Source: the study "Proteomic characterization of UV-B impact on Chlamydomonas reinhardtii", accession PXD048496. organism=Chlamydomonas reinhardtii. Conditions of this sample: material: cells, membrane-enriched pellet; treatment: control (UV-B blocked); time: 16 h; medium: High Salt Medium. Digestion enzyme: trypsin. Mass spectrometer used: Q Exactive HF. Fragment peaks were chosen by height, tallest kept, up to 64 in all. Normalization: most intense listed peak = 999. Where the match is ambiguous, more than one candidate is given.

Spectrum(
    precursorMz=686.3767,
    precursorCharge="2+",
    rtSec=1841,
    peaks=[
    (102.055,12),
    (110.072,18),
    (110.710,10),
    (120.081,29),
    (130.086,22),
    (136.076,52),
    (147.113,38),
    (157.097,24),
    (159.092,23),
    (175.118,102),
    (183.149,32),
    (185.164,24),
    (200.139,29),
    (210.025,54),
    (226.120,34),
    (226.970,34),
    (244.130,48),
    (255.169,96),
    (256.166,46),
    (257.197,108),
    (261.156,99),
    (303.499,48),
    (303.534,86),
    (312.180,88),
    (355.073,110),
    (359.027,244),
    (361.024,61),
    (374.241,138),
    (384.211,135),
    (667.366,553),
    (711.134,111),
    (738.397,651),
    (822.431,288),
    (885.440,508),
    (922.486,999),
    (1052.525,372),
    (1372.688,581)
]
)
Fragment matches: 147.113 [y1]; 261.156 [y2]; 374.241 [y3]; 157.097 [b1]; 256.166 [b2]; 885.440 [b9]; 130.086 [y1-NH3]; 244.130 [y2-NH3]
Potential peptides:
1. [Formyl]-KVDGDGTIALINK (85%)
2. anything else (15%)
Mods: formylation on the N-terminus; Theoretical neutral mass: 1370.7405 Da; Intensity explained: 16%; From protein: NAD(P)-binding domain-containing protein (CHLRE_06g269050v5, A0A2K3DN68); Residues: 194-206; Protein's organism: Chlamydomonas reinhardtii; Precursor neutral mass: 1370.739 Da; Order not fixed by the main ion series: D3-A9